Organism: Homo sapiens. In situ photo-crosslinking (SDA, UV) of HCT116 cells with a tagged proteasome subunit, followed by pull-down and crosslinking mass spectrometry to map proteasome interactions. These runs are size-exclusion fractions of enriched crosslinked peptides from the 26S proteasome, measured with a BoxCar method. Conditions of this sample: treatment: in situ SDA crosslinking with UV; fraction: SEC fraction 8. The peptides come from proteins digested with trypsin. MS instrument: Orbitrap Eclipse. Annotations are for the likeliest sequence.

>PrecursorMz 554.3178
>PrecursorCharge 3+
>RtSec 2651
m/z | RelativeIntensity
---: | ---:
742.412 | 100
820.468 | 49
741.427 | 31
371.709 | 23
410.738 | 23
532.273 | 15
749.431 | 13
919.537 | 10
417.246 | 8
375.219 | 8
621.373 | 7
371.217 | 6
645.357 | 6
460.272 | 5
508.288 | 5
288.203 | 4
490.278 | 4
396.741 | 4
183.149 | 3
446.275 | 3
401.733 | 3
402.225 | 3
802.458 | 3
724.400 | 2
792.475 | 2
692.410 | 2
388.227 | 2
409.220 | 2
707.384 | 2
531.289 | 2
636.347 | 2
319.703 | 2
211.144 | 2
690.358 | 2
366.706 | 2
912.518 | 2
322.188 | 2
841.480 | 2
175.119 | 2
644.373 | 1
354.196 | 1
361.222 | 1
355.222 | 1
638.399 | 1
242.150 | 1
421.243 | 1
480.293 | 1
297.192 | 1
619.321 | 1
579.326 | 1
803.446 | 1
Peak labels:
- 175.12: y1
- 288.20: y2
- 417.25: y3
- 532.27: y4
- 645.36: y5
- 742.41: y6
- 371.71: y6(2+)
- 841.48: y7
- 421.24: y7(2+)
- 912.52: y8
- 322.19: b3
- 409.22: b4
- 508.29: b5
- 621.37: b6
- 749.43: b7
- 375.22: b7(2+)
- 820.47: b8
- 410.74: b8(2+)
- 919.54: b9
- 460.27: b9(2+)
- 724.40: y6-H2O
- 490.28: b5-H2O
- 366.71: b7-NH3(2+)
- 802.46: b8-H2O
- 803.45: b8-NH3
- 401.73: b8-H2O(2+)
- 402.23: b8-NH3(2+)
- 480.29: a5
- 792.48: a8
- 183.15: PL-CO internal
- 211.14: PL internal
- 242.15: LQ internal
Candidates:
1. ALHSVLQAVPLN(+0.98)ELR (98%)
Modifications: deamidation on N12 | Calculated mass: 1659.9308 Da | Error: +0.5 ppm | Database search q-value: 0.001 | Organism: Homo sapiens | Precursor neutral mass: 1659.932 Da | Stretches of unproven order: A1-H3